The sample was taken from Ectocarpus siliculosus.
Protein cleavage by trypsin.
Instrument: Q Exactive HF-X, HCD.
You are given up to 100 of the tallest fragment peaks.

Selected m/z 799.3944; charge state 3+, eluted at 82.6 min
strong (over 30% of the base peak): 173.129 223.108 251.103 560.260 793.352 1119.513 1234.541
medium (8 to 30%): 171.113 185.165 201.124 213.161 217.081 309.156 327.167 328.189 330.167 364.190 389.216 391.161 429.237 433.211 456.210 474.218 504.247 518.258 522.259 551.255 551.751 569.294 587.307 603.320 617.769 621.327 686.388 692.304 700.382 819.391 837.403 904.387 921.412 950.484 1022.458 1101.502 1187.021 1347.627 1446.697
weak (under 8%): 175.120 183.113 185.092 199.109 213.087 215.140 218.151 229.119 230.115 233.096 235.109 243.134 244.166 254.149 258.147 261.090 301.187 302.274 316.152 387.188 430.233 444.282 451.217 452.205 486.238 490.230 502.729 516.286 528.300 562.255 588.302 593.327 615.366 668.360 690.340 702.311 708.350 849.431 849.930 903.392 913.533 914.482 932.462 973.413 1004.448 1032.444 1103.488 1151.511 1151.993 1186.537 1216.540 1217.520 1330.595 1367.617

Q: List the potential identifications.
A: SYISAVSEIVLDPTQTC(pam)EGNAK
ID confidence: 0.90
Alternatives: none found

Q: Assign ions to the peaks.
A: 218.151 y2, 389.216 y4, 518.258 y5, 692.304 y6, 793.352 y7, 921.412 y8, 1022.458 y9, 1119.513 y10, 560.260 y10^2, 1234.541 y11, 617.769 y11^2, 1347.627 y12, 1446.697 y13, 251.103 b2, 364.190 b3, 451.217 b4, 522.259 b5, 621.327 b6, 708.350 b7, 837.403 b8, 950.484 b9, 201.124 y2-NH3, 903.392 y8-H2O, 904.387 y8-NH3, 452.205 y8-H2O^2, 1004.448 y9-H2O, 502.729 y9-H2O^2, 1101.502 y10-H2O, 551.255 y10-H2O^2, 551.751 y10-NH3^2, 1216.540 y11-H2O, 1217.520 y11-NH3, 1330.595 y12-NH3, 233.096 b2-H2O, 433.211 b4-H2O, 504.247 b5-H2O, 603.320 b6-H2O, 690.340 b7-H2O, 819.391 b8-H2O, 223.108 a2, 593.327 a6, 171.113 AV internal, 185.092 DP-CO internal, 185.165 IV-CO internal, 199.109 PT internal, 213.087 DP internal, 213.161 IV internal, 215.140 EI-CO internal, 217.081 SE internal, 229.119 LD internal, 230.115 TQ internal, 243.134 EI internal, 258.147 SAV internal, 309.156 PTQ-H2O internal, 316.152 VSE internal, 327.167 PTQ internal, 328.189 VLD internal, 330.167 SEI internal, 387.188 AVSE internal, 429.237 VSEI internal